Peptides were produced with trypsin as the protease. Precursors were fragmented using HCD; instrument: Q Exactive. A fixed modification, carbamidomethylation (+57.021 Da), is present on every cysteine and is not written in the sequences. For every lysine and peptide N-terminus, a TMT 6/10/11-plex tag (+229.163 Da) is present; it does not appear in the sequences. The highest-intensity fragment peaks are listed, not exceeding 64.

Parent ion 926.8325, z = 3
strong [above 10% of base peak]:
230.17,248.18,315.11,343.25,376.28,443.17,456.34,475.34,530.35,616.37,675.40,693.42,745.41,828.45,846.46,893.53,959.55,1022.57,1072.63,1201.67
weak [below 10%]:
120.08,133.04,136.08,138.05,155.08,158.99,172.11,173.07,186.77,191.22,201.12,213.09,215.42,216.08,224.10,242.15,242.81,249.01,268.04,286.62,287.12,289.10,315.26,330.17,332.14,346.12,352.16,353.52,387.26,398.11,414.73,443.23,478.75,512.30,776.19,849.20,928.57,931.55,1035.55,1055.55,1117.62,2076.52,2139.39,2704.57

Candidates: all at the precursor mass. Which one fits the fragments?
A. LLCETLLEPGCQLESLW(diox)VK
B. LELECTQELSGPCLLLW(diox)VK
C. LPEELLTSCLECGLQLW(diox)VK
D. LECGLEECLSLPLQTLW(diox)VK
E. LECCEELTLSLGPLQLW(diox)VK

It's A: LLCETLLEPGCQLESLW(diox)VK. b and y ions with a match: 13 for A, 4 for B, 4 for C, 4 for D and 4 for E.

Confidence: 90%
Peak labels: imm C(cam) (133.04), int(PG) (155.08), int(SL) (201.12), tag ion (230.17), int(QL) (242.15), int(CQ) (289.10), int(PGC) (315.11), a1 (315.26), int(LES) (330.17), b1 (343.25), int(GCQ) (346.12), y1 (376.28), int(PGCQ) (443.17), b2 (456.34), y2 (475.34), b3 (616.37), y3-H2O (675.40), y3 (693.42), b4 (745.41), b5-H2O (828.45), b5 (846.46), y5 (893.53), a6 (931.55), b6 (959.55), y6 (1022.57), b7 (1072.63), b8 (1201.67)